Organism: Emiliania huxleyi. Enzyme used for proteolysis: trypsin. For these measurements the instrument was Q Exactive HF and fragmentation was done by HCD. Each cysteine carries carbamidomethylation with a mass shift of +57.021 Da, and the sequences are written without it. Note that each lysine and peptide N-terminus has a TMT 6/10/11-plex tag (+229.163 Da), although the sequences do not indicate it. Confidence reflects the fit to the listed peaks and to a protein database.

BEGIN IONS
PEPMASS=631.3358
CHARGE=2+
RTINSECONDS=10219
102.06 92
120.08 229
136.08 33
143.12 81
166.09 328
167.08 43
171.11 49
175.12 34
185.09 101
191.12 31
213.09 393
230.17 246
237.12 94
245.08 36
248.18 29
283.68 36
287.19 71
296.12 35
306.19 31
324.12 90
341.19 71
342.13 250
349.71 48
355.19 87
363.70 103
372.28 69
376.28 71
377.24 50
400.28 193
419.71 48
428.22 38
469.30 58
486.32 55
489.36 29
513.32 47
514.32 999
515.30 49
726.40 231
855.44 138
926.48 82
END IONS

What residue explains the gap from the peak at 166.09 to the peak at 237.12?
Delta = 71.03; match: alanine (A) (residue mass 71.04).

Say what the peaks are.
  514.32 b_3
  213.09 int. PD
  166.09 y_1
  342.13 int. PDE
  230.17 tag ion
  726.40 b_5
  120.08 immonium F
  400.28 b_2
  855.44 b_6
  185.09 int. PD-CO
  237.12 y_2
  102.06 immonium E
  324.12 int. PDE-H2O
  926.48 b_7
  143.12 int. AV-CO
  287.19 b_1
  372.28 a_2
  486.32 a_3
  171.11 int. AV
  245.08 int. DE

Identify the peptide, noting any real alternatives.
GINPDEAVAF
Chance of being right: 99%

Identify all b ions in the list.
b1, b2, b3, b5, b6 and b7.

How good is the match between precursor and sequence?
The error is +1.4 ppm, given a calculated m/z of 631.3349.

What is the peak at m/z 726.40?
Identity of m/z 726.40: b_5 - the first 5 residues (GINPD), charge 1+.

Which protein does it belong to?
Heat shock protein 70 (EMIHUDRAFT_442092, R1F8P6), residues 381 to 390.